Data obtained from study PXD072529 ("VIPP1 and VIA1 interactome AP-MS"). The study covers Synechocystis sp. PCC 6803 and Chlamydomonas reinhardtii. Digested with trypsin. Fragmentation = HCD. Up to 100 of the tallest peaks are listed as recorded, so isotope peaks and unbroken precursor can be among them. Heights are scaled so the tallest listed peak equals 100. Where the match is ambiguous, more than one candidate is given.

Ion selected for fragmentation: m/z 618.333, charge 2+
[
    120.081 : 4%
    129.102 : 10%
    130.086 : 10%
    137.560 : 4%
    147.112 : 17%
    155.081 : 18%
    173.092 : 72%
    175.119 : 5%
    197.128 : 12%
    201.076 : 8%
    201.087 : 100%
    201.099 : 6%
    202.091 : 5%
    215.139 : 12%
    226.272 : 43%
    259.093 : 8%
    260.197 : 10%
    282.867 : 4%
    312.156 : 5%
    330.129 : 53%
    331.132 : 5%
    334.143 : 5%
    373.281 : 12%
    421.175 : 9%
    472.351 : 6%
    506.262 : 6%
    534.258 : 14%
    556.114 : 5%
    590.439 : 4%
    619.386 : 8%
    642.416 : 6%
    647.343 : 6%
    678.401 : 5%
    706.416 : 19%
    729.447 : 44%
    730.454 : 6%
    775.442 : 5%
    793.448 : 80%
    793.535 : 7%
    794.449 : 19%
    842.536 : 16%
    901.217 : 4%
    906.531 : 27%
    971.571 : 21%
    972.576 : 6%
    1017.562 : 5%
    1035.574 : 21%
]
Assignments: 201.087 = b2; 793.448 = y7; 173.092 = a2; 330.129 = b3; 729.447 = y7-CH4SO; 906.531 = y8; 971.571 = y9-CH4SO; 1035.574 = y9; 794.449 = y7 isotope; 706.416 = y6; 147.112 = y1; 842.536 = y8-CH4SO; 373.281 = y3; 129.102 = y1-H2O; 260.197 = y2; 130.086 = y1-NH3; 421.175 = int(SSM[+15.9949]V); 259.093 = int(EE); 972.576 = y9-CH4SO isotope; 730.454 = y7-CH4SO isotope; 642.416 = y6-CH4SO; 472.351 = y4; 1017.562 = y9-H2O; 202.091 = b2 isotope; 775.442 = y7-H2O; 334.143 = int(SM[+15.9949]V); 331.132 = b3 isotope
Hits: {"AEEISSM[+15.9949]VLIK": "near certain"}
Modifications: oxidation on M7
Monoisotopic mass: 1234.6479 Da
Share of listed intensity explained: 77%
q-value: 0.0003
Observed mass: 1234.651 Da
Stretches of unproven order: A1-E2, S6-M7